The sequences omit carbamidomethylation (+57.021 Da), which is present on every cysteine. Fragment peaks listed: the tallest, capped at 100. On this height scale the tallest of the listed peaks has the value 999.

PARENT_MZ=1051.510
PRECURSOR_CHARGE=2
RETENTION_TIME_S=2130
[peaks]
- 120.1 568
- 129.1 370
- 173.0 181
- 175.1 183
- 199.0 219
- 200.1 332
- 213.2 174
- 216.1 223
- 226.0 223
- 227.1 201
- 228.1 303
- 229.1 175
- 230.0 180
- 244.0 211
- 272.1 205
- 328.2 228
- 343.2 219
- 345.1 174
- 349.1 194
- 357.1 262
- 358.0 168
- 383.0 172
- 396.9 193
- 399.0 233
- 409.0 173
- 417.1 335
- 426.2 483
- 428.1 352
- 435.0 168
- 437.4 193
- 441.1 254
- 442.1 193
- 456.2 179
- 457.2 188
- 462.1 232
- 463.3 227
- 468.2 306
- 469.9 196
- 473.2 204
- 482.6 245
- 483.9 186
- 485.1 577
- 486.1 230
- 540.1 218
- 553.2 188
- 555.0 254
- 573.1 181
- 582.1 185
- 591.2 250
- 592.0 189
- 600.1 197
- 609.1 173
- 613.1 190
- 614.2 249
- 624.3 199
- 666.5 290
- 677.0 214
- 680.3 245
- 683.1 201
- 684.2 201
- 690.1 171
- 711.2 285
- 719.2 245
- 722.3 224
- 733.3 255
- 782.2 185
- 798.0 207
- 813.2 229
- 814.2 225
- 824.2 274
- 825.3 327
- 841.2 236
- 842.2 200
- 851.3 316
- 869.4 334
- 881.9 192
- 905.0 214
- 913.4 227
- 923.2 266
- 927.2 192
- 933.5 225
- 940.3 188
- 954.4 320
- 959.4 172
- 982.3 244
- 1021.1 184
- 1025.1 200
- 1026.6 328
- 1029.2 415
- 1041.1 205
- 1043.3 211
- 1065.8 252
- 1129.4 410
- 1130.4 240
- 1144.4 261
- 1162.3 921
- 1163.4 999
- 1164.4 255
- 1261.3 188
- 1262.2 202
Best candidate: NLEGADQLVPDDLMELAMK
Estimated probability: 99%
Could also be: none
Modified residues: none | Chemical formula: C89H148N22O32S2 | Calculated monoisotopic mass: 2101.0071 Da | Bonds covered: 10 of 18 | Source protein: ATP-dependent RNA helicase DDX42 (DmRH27, Q9VTC1) | Residues: 632-650 | Species: Drosophila melanogaster | Neutral mass: 2101.005 Da | Order taken from the database: N1-L2, G4-A5, Q7-L8, P10-L13, A17-K19
Annotation:
mz,ion
129.1,y1-H2O
200.1,a2
228.1,b2
349.1,y3
357.1,b3
457.2,a5
462.1,y4
468.2,b5-NH3
485.1,b5
486.1,b5 iso1
582.1,b6-H2O
591.2,y5
600.1,b6
711.2,b7-NH3
722.3,y6
813.2,a8
824.2,b8-NH3
841.2,b8
940.3,b9
1162.3,y10

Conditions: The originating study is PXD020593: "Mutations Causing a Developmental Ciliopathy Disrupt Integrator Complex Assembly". The study's record names Drosophila melanogaster and Homo sapiens. Sample conditions: strain: S2. Enzymatic digestion was performed using trypsin. MS used: Orbitrap Fusion. Fragment m/z values are accurate only to about 0.5.